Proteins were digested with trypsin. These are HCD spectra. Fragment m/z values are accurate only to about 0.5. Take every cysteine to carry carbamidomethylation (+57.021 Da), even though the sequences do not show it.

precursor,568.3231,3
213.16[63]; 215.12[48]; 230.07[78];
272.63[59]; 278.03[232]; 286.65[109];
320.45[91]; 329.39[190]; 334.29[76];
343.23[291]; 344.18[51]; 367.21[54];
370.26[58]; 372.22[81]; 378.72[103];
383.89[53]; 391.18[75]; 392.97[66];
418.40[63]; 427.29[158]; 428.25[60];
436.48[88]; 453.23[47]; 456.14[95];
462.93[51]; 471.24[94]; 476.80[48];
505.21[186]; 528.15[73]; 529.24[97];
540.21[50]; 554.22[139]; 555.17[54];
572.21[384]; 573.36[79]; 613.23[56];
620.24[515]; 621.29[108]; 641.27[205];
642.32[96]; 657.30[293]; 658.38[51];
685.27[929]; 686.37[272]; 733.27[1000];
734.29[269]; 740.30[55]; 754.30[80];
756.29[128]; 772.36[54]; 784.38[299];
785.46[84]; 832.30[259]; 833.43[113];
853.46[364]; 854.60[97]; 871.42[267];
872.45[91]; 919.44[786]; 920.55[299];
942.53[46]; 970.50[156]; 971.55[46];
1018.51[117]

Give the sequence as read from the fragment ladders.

Neutral precursor mass: 1701.947 Da, from m/z 568.3231 at charge 3+.

y series from the C-terminal end, starting value H2O + H+ (19.018):
y2 278.03: +259.01 = a gap that may be C(+57.02) + V, or K/Q + M (this step gives no order)
y3 391.18: +113.15 = L/I
y4 505.21: +114.03 = N
y5 620.24: +115.03 = D
y6 733.27: +113.03 = L/I
y7 832.30: +99.03 = V
y8 919.44: +87.14 = S
y9 1018.51: +99.07 = V
What remains between the final y ion and the whole peptide (MH+)? 684.44 = an open gap

The b ladder begins at 1.007 (a proton) and is read from the N-terminus:
b ion 372.22: +371.21 = an open gap
b ion 471.24: +99.02 = V
b ion 572.21: +100.97 = T
b ion 685.27: +113.06 = L/I
b ion 784.38: +99.11 = V
b ion 871.42: +87.04 = S
b ion 970.50: +99.08 = V

From these steps alone: {371.21}VTLVSVLDNL{259.01}. Each L may be isoleucine.

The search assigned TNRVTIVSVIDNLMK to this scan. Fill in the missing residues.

- TNR: calculated 371.192, observed 371.21
- MK: calculated 259.135, observed 259.01
The peptide's calculated mass is 1701.945 Da.

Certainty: 0.99
Matched peaks: 278.03 y2+ | 286.65 b5++ | 343.23 b6++ | 367.21 y6++ | 372.22 b3+ | 391.18 y3+ | 427.29 b8-H2O++ | 436.48 b8++ | 453.23 b4-H2O+ | 471.24 b4+ | 476.80 b9-H2O++ | 505.21 y4+ | 554.22 b5-H2O+ | 572.21 b5+ | 573.36 b5+ M+1 | 620.24 y5+ | 621.29 y5+ M+1 | 685.27 b6+ | 686.37 b6+ M+1 | 733.27 y6+ | 734.29 y6+ M+1 | 784.38 b7+ | 785.46 b7+ M+1 | 832.30 y7+ | 833.43 y7+ M+1 | 853.46 b8-H2O+ | 854.60 b8-H2O+ M+1 | 871.42 b8+ | 872.45 b8+ M+1 | 919.44 y8+ | 920.55 y8+ M+1 | 970.50 b9+ | 971.55 b9+ M+1 | 1018.51 y9+